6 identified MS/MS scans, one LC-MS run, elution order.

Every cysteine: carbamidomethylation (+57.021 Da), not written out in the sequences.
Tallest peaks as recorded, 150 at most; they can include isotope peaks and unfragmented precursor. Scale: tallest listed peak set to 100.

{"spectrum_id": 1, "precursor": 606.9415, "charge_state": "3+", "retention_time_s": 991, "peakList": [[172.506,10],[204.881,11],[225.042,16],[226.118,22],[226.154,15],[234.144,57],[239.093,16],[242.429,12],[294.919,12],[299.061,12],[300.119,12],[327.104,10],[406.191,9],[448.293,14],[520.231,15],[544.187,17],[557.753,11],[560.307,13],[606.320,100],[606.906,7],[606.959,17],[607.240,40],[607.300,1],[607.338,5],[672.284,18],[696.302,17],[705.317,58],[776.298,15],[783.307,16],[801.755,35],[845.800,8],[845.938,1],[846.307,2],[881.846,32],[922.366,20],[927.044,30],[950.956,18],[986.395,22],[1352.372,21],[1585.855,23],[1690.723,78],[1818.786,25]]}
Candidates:
- KPSDEDEANKGQNGDSK 0.99
Interpreted peaks: 234.144 y2 | 406.191 y4 | 520.231 y5 | 705.317 y7 | 696.302 y13 2+ | 1690.723 y16 | 226.154 b2 | 672.284 b6 | 986.395 b9 | 557.753 b10 2+ | 783.307 b7-H2O | 300.119 PSD internal | 544.187 PSDED internal

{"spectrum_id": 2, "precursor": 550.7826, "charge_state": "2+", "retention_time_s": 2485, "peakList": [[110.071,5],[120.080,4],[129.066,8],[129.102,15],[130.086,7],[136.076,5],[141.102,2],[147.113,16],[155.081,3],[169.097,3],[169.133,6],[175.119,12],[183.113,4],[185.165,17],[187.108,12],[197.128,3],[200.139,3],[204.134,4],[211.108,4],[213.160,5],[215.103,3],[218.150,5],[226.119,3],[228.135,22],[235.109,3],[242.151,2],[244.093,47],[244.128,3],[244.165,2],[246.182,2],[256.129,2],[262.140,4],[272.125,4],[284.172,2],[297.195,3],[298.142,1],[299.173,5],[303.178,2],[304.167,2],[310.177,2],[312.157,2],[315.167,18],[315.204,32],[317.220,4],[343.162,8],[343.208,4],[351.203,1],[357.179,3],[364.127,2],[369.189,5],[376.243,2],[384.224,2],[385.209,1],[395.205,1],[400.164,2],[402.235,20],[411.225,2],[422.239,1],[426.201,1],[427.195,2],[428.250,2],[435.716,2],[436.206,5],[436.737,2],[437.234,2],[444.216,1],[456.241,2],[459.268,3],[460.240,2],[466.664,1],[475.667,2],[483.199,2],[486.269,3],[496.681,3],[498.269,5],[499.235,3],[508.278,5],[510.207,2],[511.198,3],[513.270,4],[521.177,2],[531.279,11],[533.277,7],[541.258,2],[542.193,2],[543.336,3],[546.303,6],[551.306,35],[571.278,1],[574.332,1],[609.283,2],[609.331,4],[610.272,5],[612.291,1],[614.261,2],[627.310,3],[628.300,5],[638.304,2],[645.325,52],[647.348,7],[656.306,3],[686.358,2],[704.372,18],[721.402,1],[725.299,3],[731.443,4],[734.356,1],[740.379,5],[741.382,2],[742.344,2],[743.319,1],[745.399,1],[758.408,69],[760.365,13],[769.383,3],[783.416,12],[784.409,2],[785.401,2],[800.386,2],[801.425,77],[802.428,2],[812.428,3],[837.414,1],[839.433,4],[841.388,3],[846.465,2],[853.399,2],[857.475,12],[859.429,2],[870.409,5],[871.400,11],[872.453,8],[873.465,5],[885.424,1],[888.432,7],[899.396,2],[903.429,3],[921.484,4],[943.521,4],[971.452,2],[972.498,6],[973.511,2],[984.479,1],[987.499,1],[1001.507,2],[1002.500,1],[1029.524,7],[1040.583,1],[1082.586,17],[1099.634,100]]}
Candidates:
- AGDVLNESPAK 0.99
Interpreted peaks: 147.113 y1 | 218.150 y2 | 315.204 y3 | 402.235 y4 | 531.279 y5 | 645.325 y6 | 758.408 y7 | 857.475 y8 | 972.498 y9 | 1029.524 y10 | 129.066 b2 | 244.093 b3 | 343.162 b4 | 456.241 b5 | 129.102 y1-H2O | 130.086 y1-NH3 | 200.139 y2-H2O | 297.195 y3-H2O | 384.224 y4-H2O | 385.209 y4-NH3 | 513.270 y5-H2O | 627.310 y6-H2O | 628.300 y6-NH3 | 315.167 a4 | 428.250 a5 | 256.129 SPA internal | 272.125 GDV internal | 357.179 LNE internal

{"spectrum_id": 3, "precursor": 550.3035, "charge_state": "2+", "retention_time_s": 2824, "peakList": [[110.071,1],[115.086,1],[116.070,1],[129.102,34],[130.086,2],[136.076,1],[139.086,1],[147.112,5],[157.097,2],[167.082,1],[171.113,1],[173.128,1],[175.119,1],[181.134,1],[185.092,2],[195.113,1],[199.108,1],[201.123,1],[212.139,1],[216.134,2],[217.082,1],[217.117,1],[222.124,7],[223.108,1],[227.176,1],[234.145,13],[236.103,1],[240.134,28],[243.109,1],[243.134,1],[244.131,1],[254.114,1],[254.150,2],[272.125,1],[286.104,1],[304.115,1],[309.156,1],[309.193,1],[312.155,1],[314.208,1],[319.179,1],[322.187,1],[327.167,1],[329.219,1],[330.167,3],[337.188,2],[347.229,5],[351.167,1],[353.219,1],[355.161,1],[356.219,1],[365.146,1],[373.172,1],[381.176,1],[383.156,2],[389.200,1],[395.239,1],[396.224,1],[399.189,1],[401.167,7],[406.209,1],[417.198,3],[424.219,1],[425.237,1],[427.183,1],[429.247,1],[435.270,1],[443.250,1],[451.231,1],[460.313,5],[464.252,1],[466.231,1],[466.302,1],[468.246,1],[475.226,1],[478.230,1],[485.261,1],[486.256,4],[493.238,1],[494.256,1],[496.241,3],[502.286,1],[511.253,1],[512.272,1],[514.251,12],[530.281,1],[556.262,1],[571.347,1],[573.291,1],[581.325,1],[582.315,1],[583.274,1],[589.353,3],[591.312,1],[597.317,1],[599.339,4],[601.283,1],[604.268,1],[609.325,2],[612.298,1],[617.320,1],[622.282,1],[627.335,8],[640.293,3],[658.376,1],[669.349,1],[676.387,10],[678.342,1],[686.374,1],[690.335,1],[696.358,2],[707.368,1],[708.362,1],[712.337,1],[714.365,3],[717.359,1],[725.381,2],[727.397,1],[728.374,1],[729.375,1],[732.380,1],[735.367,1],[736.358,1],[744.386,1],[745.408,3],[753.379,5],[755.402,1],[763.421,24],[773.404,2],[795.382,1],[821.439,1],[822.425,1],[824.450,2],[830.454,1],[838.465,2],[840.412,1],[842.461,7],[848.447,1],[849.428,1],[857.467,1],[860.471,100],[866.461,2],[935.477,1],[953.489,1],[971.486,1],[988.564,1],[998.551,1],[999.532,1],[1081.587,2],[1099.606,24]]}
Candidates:
- (-17.03)-QKPSSELLSK 0.99
Interpreted peaks: 147.112 y1 | 234.145 y2 | 347.229 y3 | 460.313 y4 | 589.353 y5 | 676.387 y6 | 763.421 y7 | 860.471 y8 | 988.564 y9 | 240.134 b2 | 337.188 b3 | 424.219 b4 | 511.253 b5 | 640.293 b6 | 753.379 b7 | 866.461 b8 | 953.489 b9 | 129.102 y1-H2O | 130.086 y1-NH3 | 216.134 y2-H2O | 217.117 y2-NH3 | 329.219 y3-H2O | 571.347 y5-H2O | 658.376 y6-H2O | 745.408 y7-H2O | 842.461 y8-H2O | 222.124 b2-H2O | 223.108 b2-NH3 | 319.179 b3-H2O | 406.209 b4-H2O | 493.238 b5-H2O | 622.282 b6-H2O | 735.367 b7-H2O | 736.358 b7-NH3 | 848.447 b8-H2O | 849.428 b8-NH3 | 935.477 b9-H2O | 468.246 b9-H2O 2+ | 212.139 a2 | 309.193 a3 | 396.224 a4 | 612.298 a6 | 725.381 a7 | 838.465 a8 | 1099.606 parent | 157.097 PS-CO internal | 167.082 PS-H2O internal | 173.128 LS-CO internal | 185.092 PS internal | 201.123 LS internal | 217.082 SE internal | 227.176 LL internal | 243.134 EL internal | 254.114 PSS-H2O internal | 272.125 PSS internal | 286.104 SSE-H2O internal | 304.115 SSE internal | 312.155 SEL-H2O internal | 314.208 LLS internal | 330.167 SEL internal | 356.219 ELL internal | 401.167 PSSE internal | 417.198 SSEL internal | 443.250 SELL internal | 514.251 PSSEL internal | 627.335 PSSELL internal

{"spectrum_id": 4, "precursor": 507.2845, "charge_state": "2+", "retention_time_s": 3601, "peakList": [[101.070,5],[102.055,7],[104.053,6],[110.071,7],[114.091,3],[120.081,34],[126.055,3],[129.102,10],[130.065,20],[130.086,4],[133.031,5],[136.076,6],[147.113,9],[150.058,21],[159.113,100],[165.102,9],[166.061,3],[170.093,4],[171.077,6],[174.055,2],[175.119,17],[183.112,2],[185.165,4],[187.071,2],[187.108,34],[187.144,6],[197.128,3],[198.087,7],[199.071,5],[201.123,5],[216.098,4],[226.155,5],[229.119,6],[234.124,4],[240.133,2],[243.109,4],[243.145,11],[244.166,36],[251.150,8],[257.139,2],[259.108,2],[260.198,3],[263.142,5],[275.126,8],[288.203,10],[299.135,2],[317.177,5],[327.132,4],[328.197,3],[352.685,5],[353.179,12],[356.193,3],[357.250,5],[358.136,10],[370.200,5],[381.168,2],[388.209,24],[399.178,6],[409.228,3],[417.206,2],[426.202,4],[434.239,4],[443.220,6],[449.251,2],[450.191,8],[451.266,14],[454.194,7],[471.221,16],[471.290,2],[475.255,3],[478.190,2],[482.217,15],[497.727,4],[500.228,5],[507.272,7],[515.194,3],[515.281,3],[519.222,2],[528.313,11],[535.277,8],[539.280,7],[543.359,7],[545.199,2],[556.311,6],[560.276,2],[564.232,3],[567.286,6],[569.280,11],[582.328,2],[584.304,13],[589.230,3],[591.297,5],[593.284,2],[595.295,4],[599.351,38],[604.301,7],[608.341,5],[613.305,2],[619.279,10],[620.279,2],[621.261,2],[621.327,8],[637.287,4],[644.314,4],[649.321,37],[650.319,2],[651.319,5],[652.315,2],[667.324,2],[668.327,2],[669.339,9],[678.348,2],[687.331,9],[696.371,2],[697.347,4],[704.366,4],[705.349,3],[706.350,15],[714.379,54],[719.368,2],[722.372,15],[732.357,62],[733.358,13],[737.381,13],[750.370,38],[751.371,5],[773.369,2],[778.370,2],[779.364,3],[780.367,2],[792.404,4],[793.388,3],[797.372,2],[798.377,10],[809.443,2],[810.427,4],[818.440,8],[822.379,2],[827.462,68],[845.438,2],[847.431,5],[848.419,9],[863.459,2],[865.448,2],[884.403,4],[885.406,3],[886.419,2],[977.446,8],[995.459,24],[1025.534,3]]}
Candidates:
- SVLDAGNLPK 0.99
Interpreted peaks: 147.113 y1 | 244.166 y2 | 357.250 y3 | 471.290 y4 | 528.313 y5 | 599.351 y6 | 714.379 y7 | 827.462 y8 | 187.108 b2 | 129.102 y1-H2O | 130.086 y1-NH3 | 226.155 y2-H2O | 582.328 y6-NH3 | 696.371 y7-H2O | 697.347 y7-NH3 | 159.113 a2 | 243.109 AGN internal | 356.193 AGNL internal | 358.136 DAGN internal

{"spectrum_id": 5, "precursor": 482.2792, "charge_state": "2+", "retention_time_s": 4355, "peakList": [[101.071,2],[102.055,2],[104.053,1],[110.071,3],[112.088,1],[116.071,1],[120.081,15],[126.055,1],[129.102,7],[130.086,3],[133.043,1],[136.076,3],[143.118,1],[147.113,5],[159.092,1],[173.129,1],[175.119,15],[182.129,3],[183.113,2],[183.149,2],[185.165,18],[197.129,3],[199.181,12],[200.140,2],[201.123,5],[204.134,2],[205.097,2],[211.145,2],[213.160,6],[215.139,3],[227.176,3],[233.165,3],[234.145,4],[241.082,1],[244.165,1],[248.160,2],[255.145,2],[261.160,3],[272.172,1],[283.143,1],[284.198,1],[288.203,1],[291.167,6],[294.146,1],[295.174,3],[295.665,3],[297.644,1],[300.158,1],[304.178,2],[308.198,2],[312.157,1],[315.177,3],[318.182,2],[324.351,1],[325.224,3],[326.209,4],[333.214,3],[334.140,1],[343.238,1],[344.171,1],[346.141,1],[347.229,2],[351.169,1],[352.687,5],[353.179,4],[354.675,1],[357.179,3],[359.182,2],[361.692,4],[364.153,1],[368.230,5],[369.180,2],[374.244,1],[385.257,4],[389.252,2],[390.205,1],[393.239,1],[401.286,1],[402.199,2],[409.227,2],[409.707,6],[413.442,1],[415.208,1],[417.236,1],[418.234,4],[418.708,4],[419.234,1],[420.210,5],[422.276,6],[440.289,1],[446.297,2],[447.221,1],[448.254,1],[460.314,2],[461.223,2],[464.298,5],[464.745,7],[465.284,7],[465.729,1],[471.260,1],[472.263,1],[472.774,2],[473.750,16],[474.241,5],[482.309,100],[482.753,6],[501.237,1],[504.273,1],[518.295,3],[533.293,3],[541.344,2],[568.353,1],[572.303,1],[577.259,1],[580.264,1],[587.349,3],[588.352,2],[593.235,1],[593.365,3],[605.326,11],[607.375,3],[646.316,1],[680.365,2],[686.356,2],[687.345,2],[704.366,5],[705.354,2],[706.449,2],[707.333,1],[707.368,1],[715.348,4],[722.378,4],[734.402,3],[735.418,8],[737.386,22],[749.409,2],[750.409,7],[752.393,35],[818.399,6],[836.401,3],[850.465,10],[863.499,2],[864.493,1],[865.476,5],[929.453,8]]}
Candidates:
- ILGFIESGK 0.99
Interpreted peaks: 147.113 y1 | 204.134 y2 | 291.167 y3 | 420.210 y4 | 533.293 y5 | 680.365 y6 | 737.386 y7 | 850.465 y8 | 227.176 b2 | 284.198 b3 | 129.102 y1-H2O | 130.086 y1-NH3 | 402.199 y4-H2O | 199.181 a2 | 102.055 Imm-E | 120.081 Imm-F
Likely interfering peptide: VLFSELTR/2 at m/z 482.78, with 175.119 y1 | 213.160 b2 | 389.252 y3 | 518.295 y4 | 605.326 y5 | 752.393 y6 | 865.476 y7

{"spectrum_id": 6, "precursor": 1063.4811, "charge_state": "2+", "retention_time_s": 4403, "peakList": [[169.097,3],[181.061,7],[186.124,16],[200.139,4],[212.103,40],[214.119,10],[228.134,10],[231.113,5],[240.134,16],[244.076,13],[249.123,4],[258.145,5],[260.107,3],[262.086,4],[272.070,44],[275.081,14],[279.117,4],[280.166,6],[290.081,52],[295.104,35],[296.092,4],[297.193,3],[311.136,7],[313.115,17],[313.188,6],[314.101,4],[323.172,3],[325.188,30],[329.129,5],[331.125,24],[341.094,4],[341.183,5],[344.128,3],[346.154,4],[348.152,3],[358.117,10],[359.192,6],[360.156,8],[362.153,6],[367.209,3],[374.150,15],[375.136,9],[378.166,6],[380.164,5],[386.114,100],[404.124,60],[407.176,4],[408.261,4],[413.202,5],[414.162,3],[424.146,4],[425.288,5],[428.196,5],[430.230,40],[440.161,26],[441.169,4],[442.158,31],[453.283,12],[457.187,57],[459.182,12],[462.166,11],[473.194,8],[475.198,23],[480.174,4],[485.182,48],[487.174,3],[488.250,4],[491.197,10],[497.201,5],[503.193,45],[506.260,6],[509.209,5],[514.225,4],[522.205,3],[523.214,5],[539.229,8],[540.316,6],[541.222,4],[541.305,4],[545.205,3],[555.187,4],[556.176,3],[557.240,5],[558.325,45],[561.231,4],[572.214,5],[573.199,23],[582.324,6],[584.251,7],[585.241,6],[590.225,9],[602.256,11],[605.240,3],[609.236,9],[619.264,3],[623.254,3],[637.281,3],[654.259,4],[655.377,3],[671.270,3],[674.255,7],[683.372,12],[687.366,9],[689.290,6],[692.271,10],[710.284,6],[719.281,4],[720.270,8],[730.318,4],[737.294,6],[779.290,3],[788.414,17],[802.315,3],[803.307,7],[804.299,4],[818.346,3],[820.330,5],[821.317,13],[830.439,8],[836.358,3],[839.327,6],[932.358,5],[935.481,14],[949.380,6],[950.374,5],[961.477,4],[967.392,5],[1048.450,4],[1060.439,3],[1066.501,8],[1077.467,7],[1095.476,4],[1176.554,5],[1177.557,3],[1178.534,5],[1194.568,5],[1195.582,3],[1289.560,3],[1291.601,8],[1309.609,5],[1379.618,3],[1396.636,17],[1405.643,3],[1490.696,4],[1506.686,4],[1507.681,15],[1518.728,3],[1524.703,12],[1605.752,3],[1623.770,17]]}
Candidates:
- ECNVVQSDQMFTEKPNIS 0.99
Interpreted peaks: 430.230 y4 | 558.325 y5 | 687.366 y6 | 788.414 y7 | 935.481 y8 | 1309.609 y11 | 1396.636 y12 | 1524.703 y13 | 1623.770 y14 | 290.081 b2 | 404.124 b3 | 503.193 b4 | 602.256 b5 | 730.318 b6 | 1060.439 b9 | 413.202 y4-NH3 | 540.316 y5-H2O | 1291.601 y11-H2O | 1379.618 y12-NH3 | 1506.686 y13-H2O | 1507.681 y13-NH3 | 1605.752 y14-H2O | 272.070 b2-H2O | 386.114 b3-H2O | 485.182 b4-H2O | 584.251 b5-H2O | 262.086 a2 | 475.198 a4 | 186.124 NV-CO internal | 200.139 VQ-CO internal | 212.103 PN internal | 214.119 NV internal | 228.134 VQ internal | 231.113 FT-H2O internal | 240.134 EK-H2O internal | 249.123 FT internal | 258.145 EK internal | 260.107 QM internal | 275.081 CN internal | 279.117 MF internal | 313.115 QSD-H2O internal | 313.188 NVV internal | 325.188 PNI internal | 331.125 QSD internal | 341.183 TEK-H2O internal | 359.192 TEK internal | 360.156 FTE-H2O internal | 362.153 MFT-H2O internal | 374.150 CNV internal | 375.136 DQM internal | 378.166 FTE internal | 380.164 MFT internal | 407.176 QMF internal | 453.283 KPNI internal | 459.182 QSDQ internal | 462.166 SDQM internal | 506.260 FTEK internal | 509.209 MFTE internal | 522.205 DQMF internal

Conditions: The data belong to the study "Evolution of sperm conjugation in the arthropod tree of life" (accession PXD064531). Recorded for this sample: organism: Cuerna striata; material: spermatostyles (pooled from several males); extract: SDS-PAGE gel slice, in-gel tryptic digest; fraction: gel slice 4. The proteins had been digested by trypsin. Acquired on Orbitrap Fusion Lumos.